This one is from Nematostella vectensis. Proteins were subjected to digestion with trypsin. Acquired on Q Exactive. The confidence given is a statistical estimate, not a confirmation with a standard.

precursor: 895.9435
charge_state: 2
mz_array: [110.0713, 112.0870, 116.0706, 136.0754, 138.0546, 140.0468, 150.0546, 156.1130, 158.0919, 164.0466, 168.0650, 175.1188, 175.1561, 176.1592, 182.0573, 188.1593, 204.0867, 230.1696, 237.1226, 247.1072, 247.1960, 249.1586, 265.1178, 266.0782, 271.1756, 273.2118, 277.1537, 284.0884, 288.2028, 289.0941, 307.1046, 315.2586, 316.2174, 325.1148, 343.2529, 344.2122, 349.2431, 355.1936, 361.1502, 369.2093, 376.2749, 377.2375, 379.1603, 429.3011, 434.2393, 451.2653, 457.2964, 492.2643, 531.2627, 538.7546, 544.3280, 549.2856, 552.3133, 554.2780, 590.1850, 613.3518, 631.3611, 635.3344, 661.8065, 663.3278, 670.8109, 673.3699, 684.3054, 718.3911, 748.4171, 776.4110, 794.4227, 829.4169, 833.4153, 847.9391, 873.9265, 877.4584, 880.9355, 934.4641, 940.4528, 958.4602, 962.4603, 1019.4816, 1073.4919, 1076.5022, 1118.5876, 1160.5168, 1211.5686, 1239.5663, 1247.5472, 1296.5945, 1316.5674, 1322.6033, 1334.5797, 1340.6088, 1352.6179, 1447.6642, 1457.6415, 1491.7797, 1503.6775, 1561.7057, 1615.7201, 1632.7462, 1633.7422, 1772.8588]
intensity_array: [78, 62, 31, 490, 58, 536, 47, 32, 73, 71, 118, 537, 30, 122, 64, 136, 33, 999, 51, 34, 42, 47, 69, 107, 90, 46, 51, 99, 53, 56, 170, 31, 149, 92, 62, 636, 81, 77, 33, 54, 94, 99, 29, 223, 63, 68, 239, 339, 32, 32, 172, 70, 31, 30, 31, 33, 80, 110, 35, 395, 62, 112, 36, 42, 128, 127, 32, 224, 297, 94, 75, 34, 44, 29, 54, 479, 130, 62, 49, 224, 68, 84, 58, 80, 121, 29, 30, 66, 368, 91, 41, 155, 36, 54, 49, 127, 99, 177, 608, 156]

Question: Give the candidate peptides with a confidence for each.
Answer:
#1 [TMT6plex]-NISSSDEGGYTYLR | 99%

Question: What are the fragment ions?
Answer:
| m/z | ion |
|---|---|
| 112.0870 | imm. R-17 |
| 136.0754 | imm. Y |
| 158.0919 | y(1)-17 |
| 175.1188 | y(1) |
| 230.1696 | intact tag |
| 237.1226 | int YT-28 |
| 247.1072 | int YT-18 |
| 249.1586 | int YL-28 |
| 265.1178 | int YT |
| 271.1756 | y(2)-17 |
| 277.1537 | int YL |
| 288.2028 | y(2) |
| 316.2174 | a(1) |
| 344.2122 | b(1) |
| 379.1603 | int GGYT |
| 429.3011 | a(2) |
| 434.2393 | y(3)-17 |
| 451.2653 | y(3) |
| 457.2964 | b(2) |
| 544.3280 | b(3) |
| 552.3133 | y(4) |
| 613.3518 | b(4)-18 |
| 631.3611 | b(4) |
| 718.3911 | b(5) |
| 829.4169 | y(7) |
| 833.4153 | b(6) |
| 934.4641 | a(7) |
| 940.4528 | y(8)-18 |
| 958.4602 | y(8) |
| 962.4603 | b(7) |
| 1019.4816 | b(8) |
| 1073.4919 | y(9) |
| 1076.5022 | b(9) |
| 1160.5168 | y(10) |
| 1211.5686 | a(10) |
| 1239.5663 | b(10) |
| 1247.5472 | y(11) |
| 1316.5674 | y(12)-18 |
| 1322.6033 | b(11)-18 |
| 1334.5797 | y(12) |
| 1340.6088 | b(11) |
| 1447.6642 | y(13) |
| 1503.6775 | b(12) |

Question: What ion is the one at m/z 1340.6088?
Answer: The signal at m/z 1340.6088 is annotated b(11): the first 11 residues (NISSSDEGGYT), charge 1+.